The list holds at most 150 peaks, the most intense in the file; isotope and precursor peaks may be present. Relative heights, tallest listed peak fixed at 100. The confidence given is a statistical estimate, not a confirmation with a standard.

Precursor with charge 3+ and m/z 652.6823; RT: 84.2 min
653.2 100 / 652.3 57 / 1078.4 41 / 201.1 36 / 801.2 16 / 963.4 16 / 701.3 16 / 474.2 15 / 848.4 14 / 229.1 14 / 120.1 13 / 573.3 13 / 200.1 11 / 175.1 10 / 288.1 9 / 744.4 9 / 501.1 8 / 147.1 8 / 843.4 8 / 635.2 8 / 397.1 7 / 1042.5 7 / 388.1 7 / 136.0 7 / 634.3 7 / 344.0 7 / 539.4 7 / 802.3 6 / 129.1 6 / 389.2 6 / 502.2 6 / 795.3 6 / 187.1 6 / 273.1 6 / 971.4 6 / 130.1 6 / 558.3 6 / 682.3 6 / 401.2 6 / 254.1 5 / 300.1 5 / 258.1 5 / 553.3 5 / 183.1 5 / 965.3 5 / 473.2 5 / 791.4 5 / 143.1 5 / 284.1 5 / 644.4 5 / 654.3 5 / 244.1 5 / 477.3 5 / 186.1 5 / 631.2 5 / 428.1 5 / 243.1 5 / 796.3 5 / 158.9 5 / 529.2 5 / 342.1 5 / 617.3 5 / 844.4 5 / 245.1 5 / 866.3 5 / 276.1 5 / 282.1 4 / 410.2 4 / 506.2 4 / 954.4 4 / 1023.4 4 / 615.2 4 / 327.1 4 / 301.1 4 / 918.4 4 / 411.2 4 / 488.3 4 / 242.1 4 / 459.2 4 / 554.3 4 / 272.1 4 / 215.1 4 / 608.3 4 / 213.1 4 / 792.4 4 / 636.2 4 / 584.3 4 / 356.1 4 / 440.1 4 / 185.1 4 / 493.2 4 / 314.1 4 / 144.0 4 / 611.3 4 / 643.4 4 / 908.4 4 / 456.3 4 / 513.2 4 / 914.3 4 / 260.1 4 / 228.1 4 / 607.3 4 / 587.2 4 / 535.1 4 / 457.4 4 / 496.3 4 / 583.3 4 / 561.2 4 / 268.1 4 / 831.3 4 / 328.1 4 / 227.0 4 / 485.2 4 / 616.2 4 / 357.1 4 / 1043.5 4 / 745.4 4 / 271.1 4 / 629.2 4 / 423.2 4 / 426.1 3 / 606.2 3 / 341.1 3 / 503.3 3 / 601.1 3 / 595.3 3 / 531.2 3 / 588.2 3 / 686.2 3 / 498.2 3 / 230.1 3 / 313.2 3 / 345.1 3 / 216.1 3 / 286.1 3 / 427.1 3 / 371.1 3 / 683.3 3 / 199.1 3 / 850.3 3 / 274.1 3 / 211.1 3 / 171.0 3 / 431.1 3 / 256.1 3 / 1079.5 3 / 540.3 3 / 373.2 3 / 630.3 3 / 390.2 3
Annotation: 276.1 y2 +EK, 502.2 y4 +LI, 615.2 y5 +L, 744.4 y6 +E, 373.2 y6 2+, 843.4 y7 +V, 971.4 y8 +Q, 1042.5 y9 +A, 273.1 b2 +[+57.0215]-SQ, 388.1 b3 +D, 501.1 b4 +I, 686.2 b6 +GQ, 801.2 b7 +D, 914.3 b8 +L, 493.2 b9 2+ +A, 256.1 b2-NH3, 745.4 y6 isotope, 802.3 b7 isotope, 844.4 y7 isotope, 1043.5 y9 isotope
ID: [+57.0215]-SQDIGQDLAQVELLIEK
Certainty: 0.70

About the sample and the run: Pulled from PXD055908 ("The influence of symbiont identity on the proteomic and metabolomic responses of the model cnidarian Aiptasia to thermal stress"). The sample under study is from Exaiptasia diaphana. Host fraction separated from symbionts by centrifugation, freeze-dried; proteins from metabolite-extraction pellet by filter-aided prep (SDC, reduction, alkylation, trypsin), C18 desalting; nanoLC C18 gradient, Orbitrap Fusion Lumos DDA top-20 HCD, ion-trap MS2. The sample: material: host tissue fraction (symbionts removed). Cleaved with trypsin. Note that the data were acquired on Orbitrap Fusion Lumos with HCD fragmentation. MS2 resolution: low (0.5 m/z tolerance).